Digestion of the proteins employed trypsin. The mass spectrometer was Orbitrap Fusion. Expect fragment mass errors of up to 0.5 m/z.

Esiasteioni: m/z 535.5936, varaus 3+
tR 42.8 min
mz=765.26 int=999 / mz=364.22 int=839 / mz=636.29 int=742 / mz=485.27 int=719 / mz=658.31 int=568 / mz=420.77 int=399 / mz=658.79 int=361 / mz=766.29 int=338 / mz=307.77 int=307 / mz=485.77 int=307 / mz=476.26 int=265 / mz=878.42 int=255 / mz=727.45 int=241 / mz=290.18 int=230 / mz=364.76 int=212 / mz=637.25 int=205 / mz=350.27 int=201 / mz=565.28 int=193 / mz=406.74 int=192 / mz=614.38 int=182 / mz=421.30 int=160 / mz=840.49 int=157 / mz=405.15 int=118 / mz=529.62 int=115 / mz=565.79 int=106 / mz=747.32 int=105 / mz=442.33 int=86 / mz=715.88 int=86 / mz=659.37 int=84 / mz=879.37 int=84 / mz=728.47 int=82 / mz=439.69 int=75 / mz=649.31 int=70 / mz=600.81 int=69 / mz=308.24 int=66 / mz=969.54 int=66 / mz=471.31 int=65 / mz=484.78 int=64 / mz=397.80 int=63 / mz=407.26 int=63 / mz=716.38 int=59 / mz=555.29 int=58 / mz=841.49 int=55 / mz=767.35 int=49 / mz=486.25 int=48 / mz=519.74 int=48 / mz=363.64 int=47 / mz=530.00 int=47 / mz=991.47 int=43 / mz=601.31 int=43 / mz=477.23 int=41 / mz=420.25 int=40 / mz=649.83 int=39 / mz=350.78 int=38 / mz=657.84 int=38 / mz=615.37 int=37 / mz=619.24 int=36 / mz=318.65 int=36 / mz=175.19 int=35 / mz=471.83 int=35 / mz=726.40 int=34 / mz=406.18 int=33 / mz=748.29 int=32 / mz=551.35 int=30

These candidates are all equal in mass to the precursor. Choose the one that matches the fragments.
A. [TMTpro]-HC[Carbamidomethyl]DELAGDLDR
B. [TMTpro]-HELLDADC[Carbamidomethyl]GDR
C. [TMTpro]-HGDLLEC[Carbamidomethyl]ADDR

Candidate C. Match counts for b and y ions: 6 for A, 6 for B and 23 for C.

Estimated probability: 99%
Peak identities: 175.19 -> y1; 290.18 -> y2; 405.15 -> y3; 476.26 -> y4; 636.29 -> y5; 318.65 -> y5 2+; 765.26 -> y6; 878.42 -> y7; 439.69 -> y7 2+; 991.47 -> y8; 442.33 -> b1; 614.38 -> b3; 307.77 -> b3 2+; 727.45 -> b4; 364.22 -> b4 2+; 840.49 -> b5; 420.77 -> b5 2+; 969.54 -> b6; 485.27 -> b6 2+; 565.28 -> b7 2+; 600.81 -> b8 2+; 658.31 -> b9 2+; 715.88 -> b10 2+; 619.24 -> y5-NH3; 747.32 -> y6-H2O; 649.31 -> b9-H2O 2+; 471.31 -> a2; 529.62 -> parent-H2O 3+; 406.18 -> y3 isotope; 477.23 -> y4 isotope; 615.37 -> b3 isotope; 637.25 -> y5 isotope; 728.47 -> b4 isotope; 766.29 -> y6 isotope; 841.49 -> b5 isotope; 879.37 -> y7 isotope